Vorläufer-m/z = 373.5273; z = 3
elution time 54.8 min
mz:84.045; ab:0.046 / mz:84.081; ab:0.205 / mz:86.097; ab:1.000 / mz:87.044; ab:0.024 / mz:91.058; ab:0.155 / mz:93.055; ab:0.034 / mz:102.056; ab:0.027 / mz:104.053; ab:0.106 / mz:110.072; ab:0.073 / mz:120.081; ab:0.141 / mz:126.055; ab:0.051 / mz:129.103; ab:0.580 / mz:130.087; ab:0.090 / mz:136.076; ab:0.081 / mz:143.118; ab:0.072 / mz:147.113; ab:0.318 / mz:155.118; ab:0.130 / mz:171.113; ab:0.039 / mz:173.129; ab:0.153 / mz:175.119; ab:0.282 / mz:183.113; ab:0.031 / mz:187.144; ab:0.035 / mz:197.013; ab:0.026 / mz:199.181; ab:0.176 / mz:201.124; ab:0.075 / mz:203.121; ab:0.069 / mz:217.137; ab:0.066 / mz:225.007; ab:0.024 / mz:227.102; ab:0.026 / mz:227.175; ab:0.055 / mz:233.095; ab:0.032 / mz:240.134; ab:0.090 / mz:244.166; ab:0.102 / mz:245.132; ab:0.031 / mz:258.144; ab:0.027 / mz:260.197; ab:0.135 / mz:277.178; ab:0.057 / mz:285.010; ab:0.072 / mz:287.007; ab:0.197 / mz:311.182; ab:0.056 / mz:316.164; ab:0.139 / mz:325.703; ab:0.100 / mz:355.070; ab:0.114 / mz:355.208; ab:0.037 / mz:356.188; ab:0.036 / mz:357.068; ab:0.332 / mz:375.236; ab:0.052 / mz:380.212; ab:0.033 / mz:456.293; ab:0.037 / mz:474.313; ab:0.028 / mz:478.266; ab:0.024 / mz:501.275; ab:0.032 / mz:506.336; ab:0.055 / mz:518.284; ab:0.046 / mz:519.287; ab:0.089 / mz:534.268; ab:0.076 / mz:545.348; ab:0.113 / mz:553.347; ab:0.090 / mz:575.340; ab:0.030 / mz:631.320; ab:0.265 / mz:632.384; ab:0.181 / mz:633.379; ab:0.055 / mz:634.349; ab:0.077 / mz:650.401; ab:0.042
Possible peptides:
1) VMEKPPFDR [0.99]
Modified residues: none
Formula: C50H79N13O14S
Monoisotopic mass: 1117.5590 Da
Explained intensity: 20%
Protein match: Rho GTPase-activating protein 18 (ARHGAP18, Q8N392)
Residues: 55-63
Organism: Homo sapiens
Order taken from the database: V1-E3, P6-D8
Assigned peaks: imm(E-H2O) 84.045; imm(K-NH3) 84.081; imm(E) 102.056; imm(M) 104.053; imm(F) 120.081; y1 175.119; a2 203.121; y5^2 316.164; y6^2 380.212; y4 534.268; y5 631.320

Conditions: The study's record names Homo sapiens and Mus musculus. The peptides come from proteins digested with trypsin. Instrument of acquisition: Q Exactive.